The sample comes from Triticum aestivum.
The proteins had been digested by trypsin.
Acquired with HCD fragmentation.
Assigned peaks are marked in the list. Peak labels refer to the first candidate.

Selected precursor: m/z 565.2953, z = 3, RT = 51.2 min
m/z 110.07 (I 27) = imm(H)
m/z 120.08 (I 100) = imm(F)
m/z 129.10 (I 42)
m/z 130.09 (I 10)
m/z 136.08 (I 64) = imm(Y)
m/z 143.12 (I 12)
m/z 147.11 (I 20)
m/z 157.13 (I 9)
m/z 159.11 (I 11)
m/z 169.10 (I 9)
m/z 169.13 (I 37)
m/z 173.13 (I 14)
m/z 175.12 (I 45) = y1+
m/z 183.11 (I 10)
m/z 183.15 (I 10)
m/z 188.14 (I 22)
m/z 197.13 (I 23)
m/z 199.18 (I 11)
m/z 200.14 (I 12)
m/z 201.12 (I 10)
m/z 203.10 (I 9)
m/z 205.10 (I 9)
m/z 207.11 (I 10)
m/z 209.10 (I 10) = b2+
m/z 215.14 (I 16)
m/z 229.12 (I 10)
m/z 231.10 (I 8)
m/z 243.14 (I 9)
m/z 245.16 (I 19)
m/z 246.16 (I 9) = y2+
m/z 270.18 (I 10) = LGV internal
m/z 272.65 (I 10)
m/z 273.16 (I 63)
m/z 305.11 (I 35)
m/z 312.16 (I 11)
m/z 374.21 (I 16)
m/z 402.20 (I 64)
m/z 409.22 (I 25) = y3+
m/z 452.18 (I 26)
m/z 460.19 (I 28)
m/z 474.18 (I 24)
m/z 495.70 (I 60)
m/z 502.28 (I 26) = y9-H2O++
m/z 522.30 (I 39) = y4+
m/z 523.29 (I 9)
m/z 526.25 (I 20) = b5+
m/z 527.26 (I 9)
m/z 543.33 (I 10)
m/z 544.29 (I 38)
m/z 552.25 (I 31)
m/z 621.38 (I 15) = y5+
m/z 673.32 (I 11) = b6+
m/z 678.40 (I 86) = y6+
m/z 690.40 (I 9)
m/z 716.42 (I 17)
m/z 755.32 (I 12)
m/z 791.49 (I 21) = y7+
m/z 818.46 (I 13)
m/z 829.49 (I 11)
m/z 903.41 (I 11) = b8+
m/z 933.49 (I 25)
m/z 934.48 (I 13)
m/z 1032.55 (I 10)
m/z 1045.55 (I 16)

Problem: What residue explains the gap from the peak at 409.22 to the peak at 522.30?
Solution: The match is leucine or isoleucine (L/I): gap 113.08, residue mass 113.08.

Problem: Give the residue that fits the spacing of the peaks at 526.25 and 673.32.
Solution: Observed difference: 147.07. Matching residue: phenylalanine (F). Residue mass: 147.07.

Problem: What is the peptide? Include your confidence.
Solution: AHM[+15.9949]GIFTELGVLYAR [99%]

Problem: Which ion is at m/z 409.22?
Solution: The annotation at m/z 409.22 is y3+, which stands for the last 3 residues (YAR), charge 1+.